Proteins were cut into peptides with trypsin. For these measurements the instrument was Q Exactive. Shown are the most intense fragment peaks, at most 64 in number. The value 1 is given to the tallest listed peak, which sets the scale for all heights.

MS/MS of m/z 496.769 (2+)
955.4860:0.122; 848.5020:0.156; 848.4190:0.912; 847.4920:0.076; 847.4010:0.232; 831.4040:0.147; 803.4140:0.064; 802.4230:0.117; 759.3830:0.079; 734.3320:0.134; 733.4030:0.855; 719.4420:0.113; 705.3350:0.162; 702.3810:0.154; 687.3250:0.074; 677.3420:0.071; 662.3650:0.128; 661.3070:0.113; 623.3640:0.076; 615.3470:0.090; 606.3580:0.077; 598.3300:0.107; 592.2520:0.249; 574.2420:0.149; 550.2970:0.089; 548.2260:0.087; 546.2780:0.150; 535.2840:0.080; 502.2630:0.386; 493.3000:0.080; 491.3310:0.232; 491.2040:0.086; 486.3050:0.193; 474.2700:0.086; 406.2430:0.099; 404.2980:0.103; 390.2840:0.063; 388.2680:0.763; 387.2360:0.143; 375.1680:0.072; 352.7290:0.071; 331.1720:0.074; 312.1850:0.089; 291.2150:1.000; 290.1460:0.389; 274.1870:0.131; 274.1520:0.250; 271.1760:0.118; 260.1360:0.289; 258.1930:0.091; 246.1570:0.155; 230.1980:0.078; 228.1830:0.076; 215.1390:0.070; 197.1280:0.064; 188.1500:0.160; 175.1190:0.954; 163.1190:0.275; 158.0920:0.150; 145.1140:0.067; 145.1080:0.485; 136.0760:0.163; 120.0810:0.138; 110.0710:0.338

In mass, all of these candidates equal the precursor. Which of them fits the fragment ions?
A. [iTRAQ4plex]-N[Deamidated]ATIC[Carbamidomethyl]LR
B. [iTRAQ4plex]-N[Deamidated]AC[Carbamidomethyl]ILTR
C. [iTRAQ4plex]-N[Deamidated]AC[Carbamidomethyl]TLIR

Candidate C, [iTRAQ4plex]-N[Deamidated]AC[Carbamidomethyl]TLIR. Matched b and y ions per candidate: 6 for A, 6 for B and 8 for C.

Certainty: 0.99
Assigned peaks: cleaved tag = 145.1080, y1-NH3 = 158.0920, y1 = 175.1190, b1 = 260.1360, y2-NH3 = 271.1760, b2 = 331.1720, int. C[Carbamidomethyl]TL = 375.1680, b3 = 491.2040, b4-H2O = 574.2420, b4 = 592.2520, y5 = 662.3650, a5 = 677.3420, b5-H2O = 687.3250, b5 = 705.3350, y6 = 733.4030